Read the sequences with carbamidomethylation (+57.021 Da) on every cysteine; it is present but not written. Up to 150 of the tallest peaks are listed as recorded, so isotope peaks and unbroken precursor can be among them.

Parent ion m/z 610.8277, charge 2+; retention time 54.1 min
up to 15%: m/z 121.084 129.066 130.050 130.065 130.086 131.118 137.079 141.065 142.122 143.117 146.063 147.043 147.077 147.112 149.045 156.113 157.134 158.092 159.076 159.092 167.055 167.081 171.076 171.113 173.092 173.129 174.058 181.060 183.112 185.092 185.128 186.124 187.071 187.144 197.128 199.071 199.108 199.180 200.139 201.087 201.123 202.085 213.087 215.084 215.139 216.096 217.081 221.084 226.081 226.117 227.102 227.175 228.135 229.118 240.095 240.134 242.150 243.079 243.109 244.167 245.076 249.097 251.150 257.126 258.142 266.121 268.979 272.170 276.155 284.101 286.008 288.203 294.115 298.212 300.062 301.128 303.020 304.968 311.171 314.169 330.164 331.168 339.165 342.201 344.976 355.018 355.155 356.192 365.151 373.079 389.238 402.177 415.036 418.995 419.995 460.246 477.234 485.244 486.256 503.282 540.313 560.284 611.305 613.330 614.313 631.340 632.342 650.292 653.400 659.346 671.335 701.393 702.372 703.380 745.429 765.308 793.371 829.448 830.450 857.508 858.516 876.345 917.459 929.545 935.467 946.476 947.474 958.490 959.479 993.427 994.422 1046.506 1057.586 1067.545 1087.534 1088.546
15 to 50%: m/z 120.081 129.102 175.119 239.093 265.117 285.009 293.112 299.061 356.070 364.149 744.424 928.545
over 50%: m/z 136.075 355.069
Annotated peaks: y1-H2O+ at 129.102, y1-NH3+ at 130.086, Y immonium at 136.075, Y immonium 13C at 137.079, y1+ at 147.112, internal AL-CO at 157.134, internal EA-CO at 173.092, internal AL at 185.128, internal LI-CO at 199.180, internal NL-CO at 200.139, internal EA at 201.087, internal LI at 227.175, internal NL at 228.135, internal IQ at 242.150, internal QN at 243.109, y2-H2O+ at 258.142, a2+ at 265.117, a2+ 13C at 266.121, y2+ at 276.155, b2+ at 293.112, b2+ 13C at 294.115, internal ALI at 298.212, internal EAL at 314.169, internal IQN at 356.192, b3+ at 364.149, b3+ 13C at 365.151, y3+ at 389.238, b4+ at 477.234, y4-NH3+ at 486.256, y4+ at 503.282, y5-H2O+ at 613.330, y5-NH3+ at 614.313, y5+ at 631.340, y5+ 13C at 632.342, y6+ at 744.424, y6+ 13C at 745.429, y7+ at 857.508, y7+ 13C at 858.516, y8+ at 928.545, y8+ 13C at 929.545, y9+ at 1057.586
Candidate: YEALIQNLEK
How sure: 99%
PTMs: none
Formula: C55H89N13O18
Theoretical neutral mass: 1219.6449 Da
Organism: Mus musculus
Precursor neutral mass: 1219.641 Da

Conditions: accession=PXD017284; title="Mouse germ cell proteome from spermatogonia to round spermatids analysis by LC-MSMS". The sample was prepared from Mus musculus. Sample conditions: material: male germ cells; time: round spermatids; fraction: fraction 1. Protease used: trypsin. Measured on Q Exactive HF (HCD).